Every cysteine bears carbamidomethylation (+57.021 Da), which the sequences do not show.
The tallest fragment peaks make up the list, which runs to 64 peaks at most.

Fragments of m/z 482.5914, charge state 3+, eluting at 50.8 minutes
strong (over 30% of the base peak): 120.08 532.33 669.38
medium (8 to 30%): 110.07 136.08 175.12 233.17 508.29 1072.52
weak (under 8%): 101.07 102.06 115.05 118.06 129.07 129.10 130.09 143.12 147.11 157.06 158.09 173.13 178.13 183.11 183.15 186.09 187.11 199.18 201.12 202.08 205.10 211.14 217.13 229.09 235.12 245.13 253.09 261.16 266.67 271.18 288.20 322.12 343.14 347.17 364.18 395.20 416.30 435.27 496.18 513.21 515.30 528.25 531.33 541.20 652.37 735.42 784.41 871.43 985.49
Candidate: FLLSNSDHPFIR, confident
Modifications: none | Molecular formula: C67H100N18O18 | Precursor mass error: +4.2 ppm | Matched intensity: 79% | Bond coverage: 10 of 11 | Observed mass: 1444.752 Da | Stretches of unproven order: F1-L2
Matched peaks: {"110.07": "imm. H", "120.08": "imm. F", "158.09": "y1-NH3", "173.13": "LS-CO internal", "175.12": "y1", "183.11": "LS-H2O internal", "201.12": "LS internal", "202.08": "SN internal", "217.13": "PF-CO internal", "233.17": "a2", "235.12": "HP internal", "245.13": "PF internal", "253.09": "DH internal", "261.16": "b2", "266.67": "y4++", "271.18": "y2-NH3", "288.20": "y2", "435.27": "y3", "515.30": "y4-NH3", "528.25": "y9-NH3++", "532.33": "y4", "669.38": "y5", "784.41": "y6", "871.43": "y7", "985.49": "y8", "1072.52": "y9"}

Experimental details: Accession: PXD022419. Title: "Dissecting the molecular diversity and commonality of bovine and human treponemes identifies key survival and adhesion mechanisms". Recorded for this sample: material: cell pellet. Peptides were generated by digestion with trypsin. The data come from Q Exactive.